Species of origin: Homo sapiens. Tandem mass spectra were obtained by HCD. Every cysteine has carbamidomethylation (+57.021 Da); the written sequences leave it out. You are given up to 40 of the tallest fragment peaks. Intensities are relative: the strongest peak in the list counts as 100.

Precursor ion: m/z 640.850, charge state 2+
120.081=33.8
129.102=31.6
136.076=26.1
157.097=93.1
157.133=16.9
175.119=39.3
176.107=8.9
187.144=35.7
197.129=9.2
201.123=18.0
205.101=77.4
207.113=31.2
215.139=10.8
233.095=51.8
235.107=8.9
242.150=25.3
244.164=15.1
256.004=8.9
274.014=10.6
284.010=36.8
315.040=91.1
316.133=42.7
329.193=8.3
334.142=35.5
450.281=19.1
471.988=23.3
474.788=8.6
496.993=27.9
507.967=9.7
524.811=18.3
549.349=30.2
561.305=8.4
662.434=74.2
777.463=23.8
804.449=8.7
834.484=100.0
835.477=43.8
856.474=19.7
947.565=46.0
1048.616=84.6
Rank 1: TMTLGDIVFKR
Certainty: strong, 90%
Chemical formula: C57H97N15O16S
Bonds covered: 8 of 10
Protein: Fatty acid-binding protein, liver (FABP1, P07148)
Measured neutral mass: 1279.685 Da
Order taken from the database: T1-M2, F9-K10
Fragment ions: {"y1 +R": 175.119, "y3 +FK": 450.281, "y4 +V": 549.349, "y5 +I": 662.434, "y6 +D": 777.463, "y7 +G": 834.484, "y8 +L": 947.565, "y9 +T": 1048.616, "y9^2": 524.811, "b2 +TM": 233.095, "b3 +T": 334.142, "b3-H2O": 316.133, "a2": 205.101, "int TL-CO": 187.144, "int TL-H2O": 197.129, "int TL": 215.139, "Imm-F": 120.081}